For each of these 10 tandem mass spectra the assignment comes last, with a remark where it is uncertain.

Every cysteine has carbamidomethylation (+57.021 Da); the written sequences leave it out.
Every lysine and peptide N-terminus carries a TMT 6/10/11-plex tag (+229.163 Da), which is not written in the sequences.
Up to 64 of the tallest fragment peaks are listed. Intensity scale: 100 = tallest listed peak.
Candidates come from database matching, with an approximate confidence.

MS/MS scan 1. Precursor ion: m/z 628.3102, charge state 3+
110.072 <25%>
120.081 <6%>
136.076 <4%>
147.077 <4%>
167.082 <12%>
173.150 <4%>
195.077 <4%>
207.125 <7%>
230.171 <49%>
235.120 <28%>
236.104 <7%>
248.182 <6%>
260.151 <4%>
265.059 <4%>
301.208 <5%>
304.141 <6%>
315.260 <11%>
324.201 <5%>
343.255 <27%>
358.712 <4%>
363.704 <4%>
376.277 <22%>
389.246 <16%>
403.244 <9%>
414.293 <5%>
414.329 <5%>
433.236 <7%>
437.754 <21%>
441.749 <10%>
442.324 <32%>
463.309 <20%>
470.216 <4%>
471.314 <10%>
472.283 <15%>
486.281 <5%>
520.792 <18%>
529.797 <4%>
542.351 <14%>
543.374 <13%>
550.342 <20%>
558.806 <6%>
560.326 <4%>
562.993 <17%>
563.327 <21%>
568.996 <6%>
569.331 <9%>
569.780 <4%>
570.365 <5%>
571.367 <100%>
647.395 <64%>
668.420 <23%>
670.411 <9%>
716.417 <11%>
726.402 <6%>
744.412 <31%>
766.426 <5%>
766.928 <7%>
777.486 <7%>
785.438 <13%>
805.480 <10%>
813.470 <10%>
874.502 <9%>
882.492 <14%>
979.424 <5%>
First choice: LVEPHS(ph)PS(ph)PSSK (near certain, 99%)
PTMs: phosphorylation on S6 and phosphorylation on S8; Calculated monoisotopic mass: 1881.9044 Da; Source protein: Zinc finger protein 609 (Znf609, Q8BZ47)
Fragment annotation: {"376.277": "y1", "463.309": "y2", "550.342": "y3", "647.395": "y4", "324.201": "y4++", "343.255": "b1", "442.324": "b2", "571.367": "b3", "668.420": "b4", "805.480": "b5", "403.244": "b5++", "716.417": "y5-H3PO4", "358.712": "y5-H3PO4++", "813.470": "y6-H3PO4", "874.502": "b6-H3PO4", "437.754": "b6-H3PO4++", "486.281": "b7-H3PO4++", "569.780": "b8-H3PO4++", "315.260": "a1", "414.329": "a2", "543.374": "a3", "777.486": "a5", "207.125": "int(PH-CO)", "235.120": "int(PH)", "265.059": "int(S(ph)P)", "110.072": "H immonium", "230.171": "cleaved tag"}

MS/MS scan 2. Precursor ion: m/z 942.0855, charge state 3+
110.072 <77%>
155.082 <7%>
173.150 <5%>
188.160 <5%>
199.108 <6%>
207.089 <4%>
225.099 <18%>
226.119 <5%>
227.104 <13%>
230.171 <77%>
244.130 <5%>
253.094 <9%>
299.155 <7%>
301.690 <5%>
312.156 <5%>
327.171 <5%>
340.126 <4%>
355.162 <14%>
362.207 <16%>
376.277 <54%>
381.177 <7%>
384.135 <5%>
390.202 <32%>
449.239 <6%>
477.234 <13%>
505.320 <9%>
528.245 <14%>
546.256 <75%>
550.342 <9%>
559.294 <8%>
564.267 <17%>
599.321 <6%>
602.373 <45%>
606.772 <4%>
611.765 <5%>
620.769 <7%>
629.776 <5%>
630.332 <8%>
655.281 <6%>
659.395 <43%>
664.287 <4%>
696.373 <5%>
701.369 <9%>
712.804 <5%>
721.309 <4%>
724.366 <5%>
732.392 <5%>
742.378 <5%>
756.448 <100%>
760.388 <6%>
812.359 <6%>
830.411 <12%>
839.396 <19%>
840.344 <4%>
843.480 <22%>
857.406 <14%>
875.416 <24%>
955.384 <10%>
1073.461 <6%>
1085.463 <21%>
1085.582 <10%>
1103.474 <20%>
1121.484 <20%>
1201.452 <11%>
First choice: CSS(ph)PVDMDHSNAEGGQSPGPEK (likely, 75%); or CSSPVDMDHS(ph)NAEGGQSPGPEK (long shot, 20%)
The site of the modification is ambiguous.
Source protein: Serine/threonine-protein phosphatase 6 regulatory subunit 2 (Ppp6r2, Q8R3Q2)
Fragment annotation, taking the likeliest candidate: {"376.277": "y1", "505.320": "y2", "602.373": "y3", "301.690": "y3++", "659.395": "y4", "756.448": "y5", "843.480": "y6", "1085.582": "y9", "812.359": "y21+++", "390.202": "b1", "477.234": "b2", "955.384": "b6", "1201.452": "b8", "546.256": "b3-H3PO4", "742.378": "b5-H3PO4", "857.406": "b6-H3PO4", "1103.474": "b8-H3PO4", "620.769": "b9-H3PO4++", "664.287": "b10-H3PO4++", "721.309": "b11-H3PO4++", "362.207": "a1", "449.239": "a2", "155.082": "int(PG)", "199.108": "int(PE-CO)", "207.089": "int(HS-H2O)", "225.099": "int(HS)", "227.104": "int(PE)", "253.094": "int(DH)", "312.156": "int(PVD)", "340.126": "int(DHS)", "381.177": "int(PGPE)", "384.135": "int(MDH)", "110.072": "H immonium", "230.171": "cleaved tag"}

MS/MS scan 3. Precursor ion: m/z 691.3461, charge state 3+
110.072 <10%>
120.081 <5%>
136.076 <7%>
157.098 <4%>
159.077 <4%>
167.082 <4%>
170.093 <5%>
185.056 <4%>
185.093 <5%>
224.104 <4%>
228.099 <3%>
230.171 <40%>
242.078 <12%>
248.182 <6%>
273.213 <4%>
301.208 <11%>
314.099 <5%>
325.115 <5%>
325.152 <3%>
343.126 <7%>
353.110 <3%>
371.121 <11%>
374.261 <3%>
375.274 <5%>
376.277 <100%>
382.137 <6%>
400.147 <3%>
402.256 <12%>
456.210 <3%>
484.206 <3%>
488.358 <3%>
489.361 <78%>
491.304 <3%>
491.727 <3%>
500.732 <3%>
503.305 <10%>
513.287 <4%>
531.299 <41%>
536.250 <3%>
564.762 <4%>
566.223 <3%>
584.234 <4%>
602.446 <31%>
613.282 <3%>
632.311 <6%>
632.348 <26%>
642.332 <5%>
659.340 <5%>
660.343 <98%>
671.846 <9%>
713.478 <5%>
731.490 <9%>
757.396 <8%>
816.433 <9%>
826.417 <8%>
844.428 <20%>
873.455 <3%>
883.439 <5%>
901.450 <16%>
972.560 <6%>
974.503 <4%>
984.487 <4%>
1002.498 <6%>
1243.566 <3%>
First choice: ATEEPSGTGS(ph)DELIK (near certain, 98%)
PTMs: phosphorylation on S10; Calculated monoisotopic mass: 2071.0128 Da; Source protein: Caveolae-associated protein 1 (Cavin1, O54724)
Fragment annotation: {"376.277": "y1", "489.361": "y2", "602.446": "y3", "731.490": "y4", "301.208": "b1", "402.256": "b2", "531.299": "b3", "660.343": "b4", "757.396": "b5", "844.428": "b6", "901.450": "b7", "1002.498": "b8", "713.478": "y4-H2O", "972.560": "y7-H3PO4", "513.287": "b3-H2O", "642.332": "b4-H2O", "826.417": "b6-H2O", "883.439": "b7-H2O", "984.487": "b8-H2O", "1243.566": "b11-H3PO4", "273.213": "a1", "374.261": "a2", "503.305": "a3", "632.348": "a4", "816.433": "a6", "873.455": "a7", "974.503": "a8", "157.098": "int(PS-CO)", "159.077": "int(GT)", "167.082": "int(PS-H2O)", "185.093": "int(PS)", "230.171": "cleaved tag"}

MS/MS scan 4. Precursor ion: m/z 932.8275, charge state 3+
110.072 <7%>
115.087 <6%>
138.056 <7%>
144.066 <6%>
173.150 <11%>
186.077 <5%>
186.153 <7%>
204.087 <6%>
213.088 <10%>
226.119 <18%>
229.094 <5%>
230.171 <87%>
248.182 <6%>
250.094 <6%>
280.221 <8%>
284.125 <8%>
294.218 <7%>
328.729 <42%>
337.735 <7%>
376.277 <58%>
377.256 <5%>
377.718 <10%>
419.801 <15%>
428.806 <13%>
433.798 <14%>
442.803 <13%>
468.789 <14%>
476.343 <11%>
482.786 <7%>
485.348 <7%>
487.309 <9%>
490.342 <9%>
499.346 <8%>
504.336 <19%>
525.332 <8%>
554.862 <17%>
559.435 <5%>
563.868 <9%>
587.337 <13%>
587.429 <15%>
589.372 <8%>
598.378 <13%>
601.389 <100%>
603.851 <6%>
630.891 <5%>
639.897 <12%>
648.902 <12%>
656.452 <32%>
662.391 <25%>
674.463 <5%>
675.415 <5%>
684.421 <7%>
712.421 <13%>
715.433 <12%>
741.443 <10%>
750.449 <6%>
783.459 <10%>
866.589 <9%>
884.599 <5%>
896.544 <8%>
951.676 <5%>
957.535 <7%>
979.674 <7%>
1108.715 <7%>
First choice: KS(ph)PLIESTANMENNQPQK (near certain, 99%)
PTMs: phosphorylation on S2; Calculated monoisotopic mass: 2795.4497 Da; Source protein: Protein phosphatase 1 regulatory subunit 12A (Ppp1r12a, Q9DBR7)
Fragment annotation: {"376.277": "y1", "504.336": "y2", "601.389": "y3", "957.535": "y6", "587.429": "b1", "294.218": "b1++", "377.718": "b2++", "482.786": "b4++", "603.851": "b6++", "487.309": "y2-NH3", "712.421": "y4-NH3", "656.452": "b2-H3PO4", "328.729": "b2-H3PO4++", "377.256": "b3-H3PO4++", "866.589": "b4-H3PO4", "433.798": "b4-H3PO4++", "979.674": "b5-H3PO4", "490.342": "b5-H3PO4++", "1108.715": "b6-H3PO4", "554.862": "b6-H3PO4++", "598.378": "b7-H3PO4++", "648.902": "b8-H3PO4++", "684.421": "b9-H3PO4++", "741.443": "b10-H3PO4++", "559.435": "a1", "226.119": "int(QP)", "229.094": "int(NN)", "230.171": "cleaved tag"}

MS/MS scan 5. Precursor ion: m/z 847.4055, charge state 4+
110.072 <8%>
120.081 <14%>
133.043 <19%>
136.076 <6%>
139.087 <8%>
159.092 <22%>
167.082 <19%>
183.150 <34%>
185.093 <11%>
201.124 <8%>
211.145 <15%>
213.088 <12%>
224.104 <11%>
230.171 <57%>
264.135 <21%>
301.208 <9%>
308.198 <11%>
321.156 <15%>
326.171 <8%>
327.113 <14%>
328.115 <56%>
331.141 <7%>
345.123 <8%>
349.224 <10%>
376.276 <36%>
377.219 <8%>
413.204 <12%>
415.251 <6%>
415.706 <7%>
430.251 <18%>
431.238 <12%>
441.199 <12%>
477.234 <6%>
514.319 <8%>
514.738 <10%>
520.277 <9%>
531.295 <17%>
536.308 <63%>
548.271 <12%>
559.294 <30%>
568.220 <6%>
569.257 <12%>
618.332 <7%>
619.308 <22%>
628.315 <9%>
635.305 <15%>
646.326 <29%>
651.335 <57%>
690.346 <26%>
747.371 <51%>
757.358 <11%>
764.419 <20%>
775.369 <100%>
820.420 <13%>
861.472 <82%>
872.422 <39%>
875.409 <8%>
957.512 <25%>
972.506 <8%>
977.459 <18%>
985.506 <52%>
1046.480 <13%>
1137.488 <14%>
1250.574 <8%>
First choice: AEESEPLPSCPGS(ph)PPLPDDLQPLDCK (likely, 65%); or AEESEPLPS(ph)CPGSPPLPDDLQPLDCK (long shot, 30%)
The site of the modification is ambiguous.
Source protein: STAGA complex 65 subunit gamma (Supt7l, Q9CZV5)
Fragment annotation, taking the likeliest candidate: {"376.276": "y1", "536.308": "y2", "651.335": "y3", "326.171": "y3++", "764.419": "y4", "861.472": "y5", "431.238": "y5++", "301.208": "b1", "430.251": "b2", "559.294": "b3", "646.326": "b4", "775.369": "b5", "872.422": "b6", "985.506": "b7", "972.506": "y6-NH3", "628.315": "b4-H2O", "757.358": "b5-H2O", "531.295": "a3", "618.332": "a4", "747.371": "a5", "957.512": "a7", "167.082": "int(PS-H2O)", "183.150": "int(PL-CO)", "185.093": "int(PS)", "211.145": "int(PL)", "213.088": "int(PD)", "308.198": "int(PLP)", "327.113": "int(PSC-H2O)", "328.115": "int(PDD)", "345.123": "int(PSC)", "441.199": "int(LPDD)", "520.277": "int(PPLPD)", "569.257": "int(PDDLQ)", "635.305": "int(PPLPDD)", "133.043": "C(cam) immonium", "230.171": "cleaved tag"}

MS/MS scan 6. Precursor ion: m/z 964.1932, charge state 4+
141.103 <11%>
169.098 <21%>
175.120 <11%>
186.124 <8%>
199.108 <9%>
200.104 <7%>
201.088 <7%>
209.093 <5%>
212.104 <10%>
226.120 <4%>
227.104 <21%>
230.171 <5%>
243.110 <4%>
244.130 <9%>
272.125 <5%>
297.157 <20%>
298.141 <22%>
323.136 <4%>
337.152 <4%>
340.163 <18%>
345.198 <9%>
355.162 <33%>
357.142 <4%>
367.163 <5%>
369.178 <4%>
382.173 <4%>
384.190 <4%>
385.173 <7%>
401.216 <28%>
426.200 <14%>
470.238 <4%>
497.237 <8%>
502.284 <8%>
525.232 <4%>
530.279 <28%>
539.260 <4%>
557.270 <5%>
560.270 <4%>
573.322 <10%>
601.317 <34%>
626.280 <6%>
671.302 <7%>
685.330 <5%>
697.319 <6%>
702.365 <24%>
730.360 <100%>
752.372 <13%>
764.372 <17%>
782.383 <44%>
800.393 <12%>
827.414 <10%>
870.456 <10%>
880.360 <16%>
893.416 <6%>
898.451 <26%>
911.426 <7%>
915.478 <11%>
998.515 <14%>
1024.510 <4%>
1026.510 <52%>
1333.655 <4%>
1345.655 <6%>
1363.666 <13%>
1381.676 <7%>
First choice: no peptide assigned

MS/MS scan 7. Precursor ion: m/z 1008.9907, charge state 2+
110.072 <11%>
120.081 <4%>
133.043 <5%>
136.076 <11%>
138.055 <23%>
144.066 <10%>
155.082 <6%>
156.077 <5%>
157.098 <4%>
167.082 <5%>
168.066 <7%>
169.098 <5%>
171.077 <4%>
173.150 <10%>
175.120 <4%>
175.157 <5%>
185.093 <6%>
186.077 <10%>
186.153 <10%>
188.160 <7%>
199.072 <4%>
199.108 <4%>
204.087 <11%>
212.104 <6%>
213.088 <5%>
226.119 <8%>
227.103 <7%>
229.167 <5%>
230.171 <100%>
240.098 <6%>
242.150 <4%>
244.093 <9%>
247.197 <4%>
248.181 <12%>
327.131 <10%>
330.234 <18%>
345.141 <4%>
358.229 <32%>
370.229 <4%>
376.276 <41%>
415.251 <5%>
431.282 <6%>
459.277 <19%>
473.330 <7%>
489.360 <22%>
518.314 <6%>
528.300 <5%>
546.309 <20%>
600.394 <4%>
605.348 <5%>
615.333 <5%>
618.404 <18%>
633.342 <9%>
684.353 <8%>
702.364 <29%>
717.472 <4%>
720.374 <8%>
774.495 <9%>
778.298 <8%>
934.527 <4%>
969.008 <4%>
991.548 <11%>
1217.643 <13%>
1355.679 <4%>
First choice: QTSSS(ph)PEGCGVEIK (very likely, 95%)
PTMs: phosphorylation on S5; Calculated monoisotopic mass: 2015.9641 Da; Source protein: DNA repair endonuclease XPF (Ercc4, Q9QZD4)
Fragment annotation: {"376.276": "y1", "489.360": "y2", "618.404": "y3", "717.472": "y4", "774.495": "y5", "934.527": "y6", "991.548": "y7", "1217.643": "y9", "358.229": "b1", "459.277": "b2", "546.309": "b3", "633.342": "b4", "600.394": "y3-H2O", "528.300": "b3-H2O", "615.333": "b4-H2O", "702.364": "b5-H3PO4", "330.234": "a1", "431.282": "a2", "518.314": "a3", "605.348": "a4", "157.098": "int(GV)", "199.108": "int(PE-CO)", "227.103": "int(PE)", "133.043": "C(cam) immonium", "230.171": "cleaved tag"}

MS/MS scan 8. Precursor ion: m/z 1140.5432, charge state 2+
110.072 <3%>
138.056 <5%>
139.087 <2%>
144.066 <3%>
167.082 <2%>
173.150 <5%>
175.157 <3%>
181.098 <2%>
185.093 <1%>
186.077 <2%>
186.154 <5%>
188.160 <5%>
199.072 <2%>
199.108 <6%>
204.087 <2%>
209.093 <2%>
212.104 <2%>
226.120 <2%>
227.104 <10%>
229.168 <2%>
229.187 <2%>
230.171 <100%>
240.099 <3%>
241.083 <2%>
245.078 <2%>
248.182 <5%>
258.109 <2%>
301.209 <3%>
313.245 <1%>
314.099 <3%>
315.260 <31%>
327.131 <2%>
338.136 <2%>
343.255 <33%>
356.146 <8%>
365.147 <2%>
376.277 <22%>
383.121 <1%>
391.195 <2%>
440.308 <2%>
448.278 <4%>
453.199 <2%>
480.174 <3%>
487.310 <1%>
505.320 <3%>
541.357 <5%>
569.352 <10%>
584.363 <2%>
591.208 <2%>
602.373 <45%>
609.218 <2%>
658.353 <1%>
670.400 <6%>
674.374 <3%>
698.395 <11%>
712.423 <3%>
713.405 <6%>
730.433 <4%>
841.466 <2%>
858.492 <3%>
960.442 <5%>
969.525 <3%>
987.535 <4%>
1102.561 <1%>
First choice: LPEEPS(ph)SEDEQQPEK (toss-up, 50%); or LPEEPSS(ph)EDEQQPEK (toss-up, 50%)
The site of the modification is ambiguous.
Source protein: Intersectin-1 (Itsn1, Q9Z0R4)
Fragment annotation, taking the likeliest candidate: {"376.277": "y1", "505.320": "y2", "602.373": "y3", "730.433": "y4", "858.492": "y5", "987.535": "y6", "1102.561": "y7", "343.255": "b1", "440.308": "b2", "569.352": "b3", "698.395": "b4", "487.310": "y2-H2O", "584.363": "y3-H2O", "712.423": "y4-H2O", "713.405": "y4-NH3", "841.466": "y5-NH3", "969.525": "y6-H2O", "315.260": "a1", "541.357": "a3", "670.400": "a4", "199.108": "int(PE-CO)", "209.093": "int(PE-H2O)", "226.120": "int(QP)", "227.104": "int(PE)", "240.099": "int(EQ-H2O)", "245.078": "int(ED)", "258.109": "int(EQ)", "338.136": "int(PEE-H2O)", "356.146": "int(PEE)", "453.199": "int(PEEP)", "230.171": "cleaved tag"}

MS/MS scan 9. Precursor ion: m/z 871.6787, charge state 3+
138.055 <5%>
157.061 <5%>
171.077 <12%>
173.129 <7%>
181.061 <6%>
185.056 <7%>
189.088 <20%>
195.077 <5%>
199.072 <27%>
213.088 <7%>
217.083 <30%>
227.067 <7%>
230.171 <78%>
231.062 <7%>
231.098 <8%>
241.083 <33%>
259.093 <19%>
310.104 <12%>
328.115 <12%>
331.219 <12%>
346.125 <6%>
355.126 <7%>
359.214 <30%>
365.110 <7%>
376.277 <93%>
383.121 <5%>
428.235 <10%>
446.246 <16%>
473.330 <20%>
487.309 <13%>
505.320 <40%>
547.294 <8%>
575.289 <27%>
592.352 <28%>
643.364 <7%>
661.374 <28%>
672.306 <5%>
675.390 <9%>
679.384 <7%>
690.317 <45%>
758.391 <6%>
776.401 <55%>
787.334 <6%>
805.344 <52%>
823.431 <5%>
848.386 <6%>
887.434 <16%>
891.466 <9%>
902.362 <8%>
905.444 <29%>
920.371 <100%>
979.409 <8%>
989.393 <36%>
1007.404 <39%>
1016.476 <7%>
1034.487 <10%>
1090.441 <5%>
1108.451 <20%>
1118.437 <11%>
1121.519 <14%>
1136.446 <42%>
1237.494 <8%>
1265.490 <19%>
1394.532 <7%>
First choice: ESEDDDSEEESEEDS(ph)SEK (very likely, 95%)
PTMs: phosphorylation on S15; Calculated monoisotopic mass: 2612.0064 Da; Source protein: 17S U2 SnRNP complex component HTATSF1 (Htatsf1, Q8BGC0)
Fragment annotation: {"376.277": "y1", "505.320": "y2", "592.352": "y3", "359.214": "b1", "446.246": "b2", "575.289": "b3", "690.317": "b4", "805.344": "b5", "920.371": "b6", "1007.404": "b7", "1136.446": "b8", "1265.490": "b9", "1394.532": "b10", "487.309": "y2-H2O", "661.374": "y4-H3PO4", "776.401": "y5-H3PO4", "905.444": "y6-H3PO4", "1034.487": "y7-H3PO4", "1121.519": "y8-H3PO4", "428.235": "b2-H2O", "672.306": "b4-H2O", "787.334": "b5-H2O", "902.362": "b6-H2O", "989.393": "b7-H2O", "1118.437": "b8-H2O", "331.219": "a1", "547.294": "a3", "979.409": "a7", "1108.451": "a8", "1237.494": "a9", "189.088": "int(SE-CO)", "199.072": "int(SE-H2O)", "217.083": "int(SE)", "231.062": "int(DD)", "231.098": "int(EE-CO)", "241.083": "int(EE-H2O)", "259.093": "int(EE)", "328.115": "int(SEE-H2O)", "346.125": "int(SEE)", "230.171": "cleaved tag"}

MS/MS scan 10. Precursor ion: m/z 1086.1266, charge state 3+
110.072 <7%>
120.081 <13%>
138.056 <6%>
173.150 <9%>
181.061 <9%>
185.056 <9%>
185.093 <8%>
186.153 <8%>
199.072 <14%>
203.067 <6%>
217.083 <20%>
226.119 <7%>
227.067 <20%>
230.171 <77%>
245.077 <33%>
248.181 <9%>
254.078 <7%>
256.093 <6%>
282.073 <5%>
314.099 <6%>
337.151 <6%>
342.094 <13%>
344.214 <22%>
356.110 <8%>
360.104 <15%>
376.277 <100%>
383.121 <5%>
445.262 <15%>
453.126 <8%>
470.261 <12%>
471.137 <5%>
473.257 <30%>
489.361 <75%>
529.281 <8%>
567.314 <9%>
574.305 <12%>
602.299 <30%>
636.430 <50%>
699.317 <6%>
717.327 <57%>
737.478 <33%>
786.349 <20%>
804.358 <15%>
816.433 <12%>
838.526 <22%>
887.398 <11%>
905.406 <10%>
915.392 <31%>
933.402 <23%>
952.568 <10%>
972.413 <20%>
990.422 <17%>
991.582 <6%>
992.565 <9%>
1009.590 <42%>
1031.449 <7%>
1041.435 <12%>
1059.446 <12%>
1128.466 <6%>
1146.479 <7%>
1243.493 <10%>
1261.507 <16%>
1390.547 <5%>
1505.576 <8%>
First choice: NEEDSEGS(ph)SDEDEDEDGVGNTTFLK (likely, 70%); or NEEDSEGSS(ph)DEDEDEDGVGNTTFLK (long shot, 30%)
The site of the modification is ambiguous.
Source protein: Eukaryotic translation initiation factor 3 subunit C (Eif3c, Q8R1B4)
Fragment annotation, taking the likeliest candidate: {"376.277": "y1", "489.361": "y2", "636.430": "y3", "737.478": "y4", "838.526": "y5", "952.568": "y6", "1009.590": "y7", "344.214": "b1", "473.257": "b2", "602.299": "b3", "717.327": "b4", "804.358": "b5", "933.402": "b6", "990.422": "b7", "991.582": "y7-H2O", "992.565": "y7-NH3", "699.317": "b4-H2O", "786.349": "b5-H2O", "915.392": "b6-H2O", "972.413": "b7-H2O", "1059.446": "b8-H3PO4", "1146.479": "b9-H3PO4", "1261.507": "b10-H3PO4", "1390.547": "b11-H3PO4", "1505.576": "b12-H3PO4", "445.262": "a2", "574.305": "a3", "905.406": "a6", "185.056": "int(DS-H2O)", "199.072": "int(SE-H2O)", "203.067": "int(DS)", "217.083": "int(SE)", "227.067": "int(ED-H2O)", "245.077": "int(ED)", "342.094": "int(DED-H2O)", "360.104": "int(DED)", "120.081": "F immonium", "230.171": "cleaved tag"}

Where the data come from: The sample comes from Mus musculus.